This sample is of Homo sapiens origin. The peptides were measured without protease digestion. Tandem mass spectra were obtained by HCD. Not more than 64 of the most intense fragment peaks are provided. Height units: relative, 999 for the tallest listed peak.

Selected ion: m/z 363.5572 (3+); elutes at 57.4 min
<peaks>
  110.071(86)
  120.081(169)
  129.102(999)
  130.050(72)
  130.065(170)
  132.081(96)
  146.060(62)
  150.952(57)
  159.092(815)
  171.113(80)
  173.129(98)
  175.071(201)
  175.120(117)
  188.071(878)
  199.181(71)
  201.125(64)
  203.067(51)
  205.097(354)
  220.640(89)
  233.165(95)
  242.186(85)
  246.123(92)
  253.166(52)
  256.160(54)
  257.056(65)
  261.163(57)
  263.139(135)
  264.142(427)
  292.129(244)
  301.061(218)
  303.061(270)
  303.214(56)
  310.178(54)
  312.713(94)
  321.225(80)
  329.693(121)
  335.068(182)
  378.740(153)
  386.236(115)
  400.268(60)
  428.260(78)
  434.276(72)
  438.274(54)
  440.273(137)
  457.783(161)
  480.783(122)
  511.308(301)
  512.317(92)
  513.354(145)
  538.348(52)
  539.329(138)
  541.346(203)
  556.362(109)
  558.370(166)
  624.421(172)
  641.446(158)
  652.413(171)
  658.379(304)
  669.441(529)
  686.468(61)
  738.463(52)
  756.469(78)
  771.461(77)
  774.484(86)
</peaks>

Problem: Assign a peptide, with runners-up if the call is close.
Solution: KIRGTLKSW, near certain, 99%

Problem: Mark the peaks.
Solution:
immonium W 159.09
y1 205.10
b2 242.19
y2 292.13
int IRGT 428.26
b8-NH3++ 434.28
y8++ 480.78
b5-H2O 538.35
b5-NH3 539.33
b5 556.36
a6 641.45
b6-NH3 652.41
b6 669.44
Likely also present: DSLLFAHKR (3+, m/z 362.87): y1 175.12, b2 203.07, y2 303.21, y3 440.27, y4 511.31, y5 658.38, y6 771.46